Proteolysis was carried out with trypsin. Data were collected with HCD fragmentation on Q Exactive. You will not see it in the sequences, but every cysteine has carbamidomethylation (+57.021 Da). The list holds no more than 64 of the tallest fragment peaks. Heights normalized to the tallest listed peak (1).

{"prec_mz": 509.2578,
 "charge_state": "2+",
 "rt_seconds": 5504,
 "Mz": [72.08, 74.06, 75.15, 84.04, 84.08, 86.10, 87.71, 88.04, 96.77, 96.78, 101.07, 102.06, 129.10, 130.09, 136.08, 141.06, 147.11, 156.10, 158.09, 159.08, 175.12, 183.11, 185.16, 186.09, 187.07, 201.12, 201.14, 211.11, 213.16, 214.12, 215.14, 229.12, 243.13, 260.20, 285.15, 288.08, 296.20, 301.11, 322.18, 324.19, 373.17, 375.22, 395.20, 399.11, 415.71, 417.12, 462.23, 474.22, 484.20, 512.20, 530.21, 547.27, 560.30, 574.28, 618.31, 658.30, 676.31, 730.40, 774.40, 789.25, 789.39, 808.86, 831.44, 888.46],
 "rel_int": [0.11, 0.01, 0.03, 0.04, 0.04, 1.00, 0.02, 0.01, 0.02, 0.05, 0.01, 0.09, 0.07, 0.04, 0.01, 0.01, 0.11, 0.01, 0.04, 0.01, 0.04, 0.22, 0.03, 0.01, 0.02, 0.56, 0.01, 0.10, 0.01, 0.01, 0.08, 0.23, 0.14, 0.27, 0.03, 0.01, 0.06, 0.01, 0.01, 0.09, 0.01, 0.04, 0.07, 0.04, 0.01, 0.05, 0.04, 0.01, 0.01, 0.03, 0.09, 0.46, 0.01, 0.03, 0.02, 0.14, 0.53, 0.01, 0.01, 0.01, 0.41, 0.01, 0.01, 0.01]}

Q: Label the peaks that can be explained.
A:
y1 +K 147.11
y2 +L 260.20
y3 +D 375.22
y5 +GD 547.27
y6 +E 676.31
y7 +I 789.39
y7^2 395.20
y8 +V 888.46
b2 +EV 229.12
y1-H2O 129.10
y1-NH3 130.09
y6-H2O 658.30
b2-H2O 211.11
b3-H2O 324.19
a1 102.06
a2 201.12
int(EG-CO) 159.08
int(VI-CO) 185.16
int(EG) 187.07
int(VI) 213.16
int(IE-CO) 215.14
int(IE) 243.13
int(GDD) 288.08
int(EGDD) 417.12
imm. V 72.08
imm. E-H2O 84.04
imm. K-NH3 84.08
imm. L/I 86.10
imm. D 88.04

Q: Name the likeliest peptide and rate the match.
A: EVIEGDDLK (very high)

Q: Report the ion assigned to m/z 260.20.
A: At m/z 260.20 the ion is y2, which denotes the last 2 residues (LK), charge 1+.

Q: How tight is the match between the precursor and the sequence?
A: That is an error of -1.5 ppm, since the calculated m/z is 509.2586.

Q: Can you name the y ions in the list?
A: y1, y2, y3, y5, y6, y7 and y8.